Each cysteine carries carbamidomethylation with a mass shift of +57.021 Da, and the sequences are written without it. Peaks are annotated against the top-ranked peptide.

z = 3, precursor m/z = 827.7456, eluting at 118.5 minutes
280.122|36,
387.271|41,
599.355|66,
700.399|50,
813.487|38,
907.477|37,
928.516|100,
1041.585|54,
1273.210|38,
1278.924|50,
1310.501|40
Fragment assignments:
- 387.271: y3
- 599.355: y5
- 700.399: y6
- 813.487: y7
- 928.516: y8
- 1041.585: y9
- 1310.501: b12-17
Peptide call: QVYDNGSTYDPSILDITPDVLR
Match confidence: high
Formula: C109H169N27O39
Intensity explained: 71%
Taxon: Hypsibius exemplaris

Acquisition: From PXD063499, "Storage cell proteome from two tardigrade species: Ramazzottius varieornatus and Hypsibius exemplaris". Organisms in this study: Ramazzottius varieornatus and Hypsibius exemplaris. The sample: material: storage cells; treatment: starved 48 h. Proteins were cut into peptides with trypsin. Spectra were acquired by HCD fragmentation; the instrument was Orbitrap Exploris 480.